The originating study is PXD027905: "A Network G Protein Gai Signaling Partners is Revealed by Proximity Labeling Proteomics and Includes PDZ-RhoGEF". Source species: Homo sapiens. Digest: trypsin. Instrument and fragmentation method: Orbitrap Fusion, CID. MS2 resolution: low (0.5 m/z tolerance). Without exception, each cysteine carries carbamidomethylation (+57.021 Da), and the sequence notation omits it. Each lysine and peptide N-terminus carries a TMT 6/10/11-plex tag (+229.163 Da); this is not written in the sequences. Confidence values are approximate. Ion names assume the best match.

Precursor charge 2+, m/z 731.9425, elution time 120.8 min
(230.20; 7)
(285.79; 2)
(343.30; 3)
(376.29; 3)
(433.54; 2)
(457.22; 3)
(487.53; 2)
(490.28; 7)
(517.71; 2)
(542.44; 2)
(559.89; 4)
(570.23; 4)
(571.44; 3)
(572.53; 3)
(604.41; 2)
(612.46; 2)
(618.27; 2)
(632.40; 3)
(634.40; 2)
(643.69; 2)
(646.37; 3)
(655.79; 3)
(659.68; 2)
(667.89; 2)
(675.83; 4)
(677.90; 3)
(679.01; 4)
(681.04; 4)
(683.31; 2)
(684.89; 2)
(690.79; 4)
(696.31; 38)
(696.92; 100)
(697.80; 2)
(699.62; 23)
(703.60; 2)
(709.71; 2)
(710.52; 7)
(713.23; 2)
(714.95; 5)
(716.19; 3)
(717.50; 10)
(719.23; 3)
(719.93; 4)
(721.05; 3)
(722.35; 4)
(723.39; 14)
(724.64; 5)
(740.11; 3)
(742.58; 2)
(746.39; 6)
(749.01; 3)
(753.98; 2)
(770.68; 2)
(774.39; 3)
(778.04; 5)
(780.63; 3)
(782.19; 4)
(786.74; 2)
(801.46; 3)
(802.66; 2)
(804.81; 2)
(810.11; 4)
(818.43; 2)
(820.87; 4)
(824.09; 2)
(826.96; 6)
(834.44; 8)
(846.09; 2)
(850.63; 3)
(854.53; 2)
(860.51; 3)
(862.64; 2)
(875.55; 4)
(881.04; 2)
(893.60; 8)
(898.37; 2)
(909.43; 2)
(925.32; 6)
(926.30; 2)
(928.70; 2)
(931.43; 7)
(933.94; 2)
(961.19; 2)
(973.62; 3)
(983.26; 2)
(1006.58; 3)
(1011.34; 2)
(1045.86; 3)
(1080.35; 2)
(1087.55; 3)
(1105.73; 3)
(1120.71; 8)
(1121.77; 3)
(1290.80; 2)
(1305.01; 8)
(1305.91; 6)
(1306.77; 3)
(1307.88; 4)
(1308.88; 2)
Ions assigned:
343.30  b1+
376.29  y1+
457.22  b2+
490.28  y2+
618.27  y3+
699.62  b4-H2O+
717.50  b4+
746.39  y4+
893.60  y5+
973.62  b6+
1006.58  y6+
1087.55  b7+
1120.71  y7+
1121.77  y7+ isotope
Likeliest peptide: INLFQQNK
Confidence: 99%
Modifications: only the fixed ones
Chemical formula: C61[13C]8H113N15[15N]2O17
Monoisotopic mass: 1461.8709 Da
Precursor mass error: -0.3 ppm
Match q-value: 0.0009
Source protein: DNA excision repair protein ERCC-6-like (ERCC6L, Q2NKX8)
Protein positions: 520-527
Measured neutral mass: 1461.870 Da
Residues whose order the peaks leave open: none